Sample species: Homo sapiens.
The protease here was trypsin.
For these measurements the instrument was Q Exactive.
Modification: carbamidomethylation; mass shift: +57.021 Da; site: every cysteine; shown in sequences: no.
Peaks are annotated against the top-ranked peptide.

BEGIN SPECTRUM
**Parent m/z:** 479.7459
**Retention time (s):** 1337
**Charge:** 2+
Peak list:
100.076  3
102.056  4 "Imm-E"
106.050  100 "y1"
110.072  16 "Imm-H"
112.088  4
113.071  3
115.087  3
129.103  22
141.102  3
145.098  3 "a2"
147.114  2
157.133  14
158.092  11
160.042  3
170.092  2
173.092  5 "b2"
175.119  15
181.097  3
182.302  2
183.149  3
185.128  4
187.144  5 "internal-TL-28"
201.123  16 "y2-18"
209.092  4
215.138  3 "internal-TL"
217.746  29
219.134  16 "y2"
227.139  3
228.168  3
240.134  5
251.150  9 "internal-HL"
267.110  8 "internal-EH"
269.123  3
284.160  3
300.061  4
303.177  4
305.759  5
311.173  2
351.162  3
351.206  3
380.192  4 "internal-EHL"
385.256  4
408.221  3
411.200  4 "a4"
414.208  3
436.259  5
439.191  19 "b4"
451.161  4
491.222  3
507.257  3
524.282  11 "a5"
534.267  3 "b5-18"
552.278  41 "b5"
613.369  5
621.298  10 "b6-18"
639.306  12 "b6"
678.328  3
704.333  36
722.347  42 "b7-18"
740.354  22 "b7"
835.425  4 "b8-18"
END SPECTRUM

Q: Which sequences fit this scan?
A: ATEHLSTLS
Confidence in the match: 0.99